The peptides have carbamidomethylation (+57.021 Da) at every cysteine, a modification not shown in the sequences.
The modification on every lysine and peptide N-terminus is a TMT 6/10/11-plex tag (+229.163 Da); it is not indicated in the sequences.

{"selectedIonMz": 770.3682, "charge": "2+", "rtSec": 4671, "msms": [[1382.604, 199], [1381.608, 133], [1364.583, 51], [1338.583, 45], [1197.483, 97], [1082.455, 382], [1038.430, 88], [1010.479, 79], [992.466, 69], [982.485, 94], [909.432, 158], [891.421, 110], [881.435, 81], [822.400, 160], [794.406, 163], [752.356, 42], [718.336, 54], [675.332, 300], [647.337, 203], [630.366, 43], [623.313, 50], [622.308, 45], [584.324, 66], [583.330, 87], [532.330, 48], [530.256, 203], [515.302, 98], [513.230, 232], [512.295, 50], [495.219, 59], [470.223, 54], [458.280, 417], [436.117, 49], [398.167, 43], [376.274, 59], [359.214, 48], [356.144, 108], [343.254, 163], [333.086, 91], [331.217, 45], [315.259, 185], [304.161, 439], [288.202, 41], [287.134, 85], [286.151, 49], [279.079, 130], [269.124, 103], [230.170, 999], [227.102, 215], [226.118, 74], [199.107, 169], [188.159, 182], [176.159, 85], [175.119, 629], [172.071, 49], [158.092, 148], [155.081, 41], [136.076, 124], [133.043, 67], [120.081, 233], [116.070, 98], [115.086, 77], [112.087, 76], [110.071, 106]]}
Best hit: LDGCFSTPEER (99%)
Chemical formula: C62[13C]4H103N16[15N]O23S; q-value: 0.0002; Protein's organism: Homo sapiens; Neutral mass: 1538.722 Da; Residues the ladder does not order: P8-E9
Ion assignments:
112.09,imm R-NH3
120.08,imm F
133.04,imm C(cam)
158.09,y1-NH3
175.12,y1
199.11,internal-TP
227.10,internal-PE
230.17,intact tag
286.15,y2-H2O
287.13,y2-NH3
304.16,y2
315.26,a1
333.09,internal-DGC
343.25,b1
356.14,internal-PEE
458.28,b2
515.30,b3
530.26,y4
647.34,a4
675.33,b4
718.34,y6
794.41,a5
822.40,b5
881.44,a6
891.42,b6-H2O
909.43,b6
982.49,a7
992.47,b7-H2O
1010.48,b7
1082.46,y9
1197.48,y10

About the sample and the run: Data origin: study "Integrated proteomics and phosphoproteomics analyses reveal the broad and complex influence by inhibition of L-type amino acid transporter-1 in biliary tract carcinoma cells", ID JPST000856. The biological source of the sample is Homo sapiens. Sample details: strain: KKU-100; material: biliary tract cancer cells; extract: whole proteome. Digestion enzyme: trypsin. Analysis was carried out on Q Exactive.